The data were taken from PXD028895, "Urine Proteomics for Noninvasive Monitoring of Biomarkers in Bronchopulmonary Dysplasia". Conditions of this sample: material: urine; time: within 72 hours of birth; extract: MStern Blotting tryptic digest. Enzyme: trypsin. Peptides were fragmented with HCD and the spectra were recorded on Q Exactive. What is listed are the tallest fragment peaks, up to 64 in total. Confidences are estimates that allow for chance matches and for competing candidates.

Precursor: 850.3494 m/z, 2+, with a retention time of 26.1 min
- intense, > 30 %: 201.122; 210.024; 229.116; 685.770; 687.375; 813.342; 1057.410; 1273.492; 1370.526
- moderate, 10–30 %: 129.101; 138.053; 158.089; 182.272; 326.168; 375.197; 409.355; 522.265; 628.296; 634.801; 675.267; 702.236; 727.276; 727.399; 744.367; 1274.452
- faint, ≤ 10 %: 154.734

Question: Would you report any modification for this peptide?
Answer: Yes, carbamidomethylation on C9.

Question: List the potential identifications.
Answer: VETPSEEDC(cam)MFGNGK - 0.99

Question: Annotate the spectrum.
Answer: y1-H2O at 129.101; a2 at 201.122; b2 at 229.116; y4 at 375.197; y5 at 522.265; y12++ at 685.770; y13-H2O++ at 727.276; y7 at 813.342; y9 at 1057.410; y11 at 1273.492; y12 at 1370.526

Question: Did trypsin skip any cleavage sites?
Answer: Zero.

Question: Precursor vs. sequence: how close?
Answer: Theoretical m/z 850.3505; mass error -1.3 ppm.

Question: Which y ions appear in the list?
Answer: y4, y5, y7, y9, y11 and y12.

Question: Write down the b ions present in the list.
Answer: b2.